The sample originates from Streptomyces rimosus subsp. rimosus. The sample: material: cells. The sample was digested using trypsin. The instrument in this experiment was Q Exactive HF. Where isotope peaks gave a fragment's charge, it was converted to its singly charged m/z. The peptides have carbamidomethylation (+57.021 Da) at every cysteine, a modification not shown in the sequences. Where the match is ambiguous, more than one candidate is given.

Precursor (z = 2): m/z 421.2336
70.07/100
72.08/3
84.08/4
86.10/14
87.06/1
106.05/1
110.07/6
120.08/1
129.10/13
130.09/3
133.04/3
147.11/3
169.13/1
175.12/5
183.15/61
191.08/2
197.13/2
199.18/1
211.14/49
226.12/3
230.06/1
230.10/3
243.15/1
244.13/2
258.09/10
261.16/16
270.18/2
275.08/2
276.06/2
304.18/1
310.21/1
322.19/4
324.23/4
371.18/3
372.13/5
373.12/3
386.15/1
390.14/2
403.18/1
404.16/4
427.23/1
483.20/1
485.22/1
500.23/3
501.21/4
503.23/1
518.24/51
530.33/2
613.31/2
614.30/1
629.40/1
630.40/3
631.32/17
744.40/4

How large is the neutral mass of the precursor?
840.453 Da, from (m/z − 1.00728) × 2.

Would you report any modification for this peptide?
Nope.

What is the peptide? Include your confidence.
PLLPCNK
Confidence in the match: near certain, 98%
Runners-up: none close

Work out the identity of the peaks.
70.07 (immonium P), 183.15 (a2), 518.24 (y4), 211.14 (b2), 631.32 (y5), 261.16 (y2), 86.10 (immonium L/I), 129.10 (y1-H2O), 258.09 (internal-PC), 372.13 (internal-PCN), 84.08 (immonium K-NH3), 324.23 (b3), 404.16 (y3-NH3), 501.21 (y4-NH3), 744.40 (y6), 147.11 (y1), 230.10 (internal-PC-CO), 133.04 (immonium C(cam)), 371.18 (internal-LPC), 130.09 (y1-NH3), 500.23 (y4-H2O), 275.08 (internal-CN), 244.13 (y2-NH3), 614.30 (y5-NH3), 403.18 (y3-H2O), 485.22 (internal-LPCN), 87.06 (immonium N), 243.15 (y2-H2O)

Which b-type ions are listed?
b2 and b3.

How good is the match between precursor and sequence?
The error is -0.1 ppm relative to the theoretical m/z of 421.2337.